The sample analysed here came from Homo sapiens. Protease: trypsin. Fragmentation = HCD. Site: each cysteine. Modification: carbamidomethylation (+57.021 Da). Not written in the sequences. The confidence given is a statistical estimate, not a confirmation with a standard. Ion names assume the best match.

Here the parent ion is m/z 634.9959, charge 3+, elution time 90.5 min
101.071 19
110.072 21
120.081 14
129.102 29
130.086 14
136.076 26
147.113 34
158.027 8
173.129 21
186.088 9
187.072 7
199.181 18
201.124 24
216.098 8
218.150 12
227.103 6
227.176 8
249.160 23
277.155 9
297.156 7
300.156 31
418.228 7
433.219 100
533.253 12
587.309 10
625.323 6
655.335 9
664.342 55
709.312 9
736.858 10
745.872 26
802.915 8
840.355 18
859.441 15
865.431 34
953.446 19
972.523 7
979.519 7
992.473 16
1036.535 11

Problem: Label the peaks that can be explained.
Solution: 147.113 [y1] | 218.150 [y2] | 418.228 [y4] | 533.253 [y5] | 979.519 [y9] | 1036.535 [y10] | 587.309 [y11^2] | 664.342 [y13^2] | 745.872 [y14^2] | 187.072 [b2] | 300.156 [b3] | 129.102 [y1-H2O] | 130.086 [y1-NH3] | 201.124 [y2-NH3] | 865.431 [y8-NH3] | 433.219 [y8-NH3^2] | 736.858 [y14-H2O^2] | 655.335 [b6-H2O] | 199.181 [II-CO internal] | 227.176 [II internal] | 249.160 [IY-CO internal] | 277.155 [IY internal] | 110.072 [immonium H] | 136.076 [immonium Y]

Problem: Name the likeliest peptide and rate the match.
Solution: ADIIYPGHGPVIHN(+0.98)AEAK
Conf.: 0.99

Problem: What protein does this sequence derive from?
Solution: Endoribonuclease LACTB2 (LACTB2, Q53H82), residues 192 to 209.

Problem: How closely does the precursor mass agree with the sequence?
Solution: The m/z should be 634.9951 in theory, so the error is +1.2 ppm.

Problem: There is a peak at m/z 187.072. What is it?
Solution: m/z 187.072 is assigned as b2, that is, the first 2 residues (AD), charge 1+.

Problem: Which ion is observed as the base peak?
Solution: The peak at m/z 433.219 belongs to y8-NH3^2, i.e. the last 8 residues (VIHNAEAK), charge 2+ after loss of ammonia.